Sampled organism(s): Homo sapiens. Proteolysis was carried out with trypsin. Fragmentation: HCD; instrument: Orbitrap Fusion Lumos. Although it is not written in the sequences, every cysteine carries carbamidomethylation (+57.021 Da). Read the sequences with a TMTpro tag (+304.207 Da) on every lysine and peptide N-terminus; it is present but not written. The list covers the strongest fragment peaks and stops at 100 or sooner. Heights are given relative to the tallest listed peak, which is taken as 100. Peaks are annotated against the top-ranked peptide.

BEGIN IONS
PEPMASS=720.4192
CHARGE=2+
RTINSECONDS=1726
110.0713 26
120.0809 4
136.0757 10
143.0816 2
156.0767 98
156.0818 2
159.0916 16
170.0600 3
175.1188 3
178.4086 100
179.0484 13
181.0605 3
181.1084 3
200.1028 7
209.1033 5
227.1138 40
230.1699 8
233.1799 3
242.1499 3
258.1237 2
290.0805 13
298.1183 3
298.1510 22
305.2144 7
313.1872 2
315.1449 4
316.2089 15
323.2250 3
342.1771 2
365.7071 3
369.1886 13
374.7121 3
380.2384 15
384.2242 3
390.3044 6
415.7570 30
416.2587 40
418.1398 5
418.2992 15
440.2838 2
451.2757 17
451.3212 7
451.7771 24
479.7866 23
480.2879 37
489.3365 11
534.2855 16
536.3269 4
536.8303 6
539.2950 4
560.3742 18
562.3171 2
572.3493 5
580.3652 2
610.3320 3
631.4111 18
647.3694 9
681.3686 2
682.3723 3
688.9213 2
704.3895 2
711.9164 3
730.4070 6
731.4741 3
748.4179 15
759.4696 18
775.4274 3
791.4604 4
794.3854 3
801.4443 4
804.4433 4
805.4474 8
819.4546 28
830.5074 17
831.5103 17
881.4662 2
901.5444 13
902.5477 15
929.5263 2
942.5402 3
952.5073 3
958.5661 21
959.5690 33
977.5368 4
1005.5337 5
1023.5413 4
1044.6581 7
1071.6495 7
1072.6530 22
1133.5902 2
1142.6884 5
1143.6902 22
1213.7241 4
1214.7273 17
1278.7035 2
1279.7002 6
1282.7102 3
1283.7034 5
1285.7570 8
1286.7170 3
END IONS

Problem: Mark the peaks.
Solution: y1+ (156.0767); y2+ (227.1138); y3+ (298.1510); y4+ (369.1886); y6+ (539.2950); y7+ (610.3320); y8+ (681.3686); b1+ (418.2992); b2+ (489.3365); b3+ (560.3742); b4+ (631.4111); b5+ (759.4696); b6+ (830.5074); b7+ (901.5444); b8+ (958.5661); b9+ (1071.6495); b10+ (1142.6884); b11+ (1213.7241); y2-H2O+ (209.1033); a1+ (390.3044); a5+ (731.4741); int AAG (200.1028); int AGL (242.1499); int AAGL (313.1872); int AAAQ (342.1771); imm. H (110.0713); intact tag (305.2144); b6+ M+1 (831.5103)

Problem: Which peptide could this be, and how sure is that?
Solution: LAAAQAAGLAAAH
Posterior probability: 99%
Not ruled out: none close